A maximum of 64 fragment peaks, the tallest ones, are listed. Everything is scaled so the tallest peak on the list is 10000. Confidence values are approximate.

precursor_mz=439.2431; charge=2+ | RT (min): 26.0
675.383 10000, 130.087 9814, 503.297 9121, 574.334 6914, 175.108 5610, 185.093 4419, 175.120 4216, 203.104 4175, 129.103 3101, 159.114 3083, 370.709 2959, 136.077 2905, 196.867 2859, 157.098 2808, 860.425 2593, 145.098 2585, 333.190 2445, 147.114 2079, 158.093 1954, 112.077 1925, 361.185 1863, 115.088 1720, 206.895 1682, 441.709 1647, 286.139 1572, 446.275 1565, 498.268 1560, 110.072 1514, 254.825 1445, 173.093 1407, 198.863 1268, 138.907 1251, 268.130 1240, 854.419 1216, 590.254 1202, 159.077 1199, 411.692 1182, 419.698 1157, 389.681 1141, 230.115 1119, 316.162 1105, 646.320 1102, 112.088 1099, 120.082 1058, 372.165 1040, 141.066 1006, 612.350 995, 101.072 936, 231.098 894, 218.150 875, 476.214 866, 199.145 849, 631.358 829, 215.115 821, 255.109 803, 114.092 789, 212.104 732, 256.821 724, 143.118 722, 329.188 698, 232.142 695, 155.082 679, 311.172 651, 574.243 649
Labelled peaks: 112.088: Imm-R-NH3, 141.066: int. TG-H2O, 145.098: int. TA-CO, 155.082: int. TA-H2O, 158.093: y1-NH3, 159.077: int. TG, 173.093: int. TA, 175.108: a2, 175.120: y1, 185.093: b2-H2O, 203.104: b2, 212.104: int. TAG-H2O, 215.115: y2-NH3, 230.115: int. TAG, 232.142: y2, 286.139: b3-H2O, 316.162: y3-NH3, 329.188: y7-H2O++, 333.190: y3, 446.275: y4, 503.297: y5, 574.334: y6, 675.383: y7
Candidates:
- TTTAGLTGR, probability 0.99
Calculated mass: 876.4665 Da; Error: +5.9 ppm; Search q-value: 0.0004; Organism: Candida albicans; Precursor neutral mass: 876.472 Da; Order taken from the database: none

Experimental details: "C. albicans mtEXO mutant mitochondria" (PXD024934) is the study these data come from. The sample was taken from Candida albicans. Experimental condition: material: isolated mitochondria; extract: FASP trypsin digest. Protease for the digest: trypsin. Tandem mass spectra were obtained on LTQ Orbitrap Elite by means of HCD fragmentation.